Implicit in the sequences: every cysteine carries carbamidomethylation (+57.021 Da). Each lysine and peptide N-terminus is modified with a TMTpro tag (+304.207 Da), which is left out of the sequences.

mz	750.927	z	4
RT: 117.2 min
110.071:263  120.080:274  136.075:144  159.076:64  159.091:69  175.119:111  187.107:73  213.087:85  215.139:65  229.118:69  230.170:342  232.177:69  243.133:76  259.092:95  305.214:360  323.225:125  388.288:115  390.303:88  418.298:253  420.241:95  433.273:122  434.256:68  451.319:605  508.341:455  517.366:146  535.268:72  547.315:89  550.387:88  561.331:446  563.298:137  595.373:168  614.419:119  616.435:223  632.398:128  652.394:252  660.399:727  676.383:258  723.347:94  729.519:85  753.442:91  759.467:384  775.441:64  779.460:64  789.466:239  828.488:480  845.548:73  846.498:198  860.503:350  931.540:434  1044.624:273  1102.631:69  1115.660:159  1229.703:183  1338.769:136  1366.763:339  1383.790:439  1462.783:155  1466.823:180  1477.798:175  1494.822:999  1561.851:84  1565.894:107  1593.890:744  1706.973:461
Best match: EELLAAIANHQVLIIEGETGSGK, probability 0.99
Modified residues: only the fixed ones; Calculated mass: 2999.6788 Da; Stretches of unproven order: I14-E18
Peaks accounted for: 1494.822: b11; 1593.890: b12; 451.319: y1; 1706.973: b13; 508.341: y2; 931.540: b6; 305.214: cleaved tag; 860.503: b5; 1366.763: b10; 1044.624: b7; 110.071: immonium H; 676.383: b3; 652.394: y4; 789.466: b4; 1229.703: b9; 1466.823: a11; 1477.798: b11-NH3; 595.373: y3; 1115.660: b8; 563.298: b2; 1338.769: a10; 1565.894: a12; 753.442: y5; 243.133: internal EL; 434.256: b1; 215.139: internal EL-CO; 159.076: internal TG

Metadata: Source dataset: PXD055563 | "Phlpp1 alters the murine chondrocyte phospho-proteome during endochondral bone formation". Sampled organism(s): Mus musculus. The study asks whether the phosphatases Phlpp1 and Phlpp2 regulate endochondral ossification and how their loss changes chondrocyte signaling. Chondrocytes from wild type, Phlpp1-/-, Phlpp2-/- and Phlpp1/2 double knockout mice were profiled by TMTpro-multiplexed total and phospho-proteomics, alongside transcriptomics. Sample details: material: chondrocytes; extract: total protein (unenriched); fraction: 09. Peptides were produced with trypsin as the protease. The data come from Orbitrap Fusion Lumos.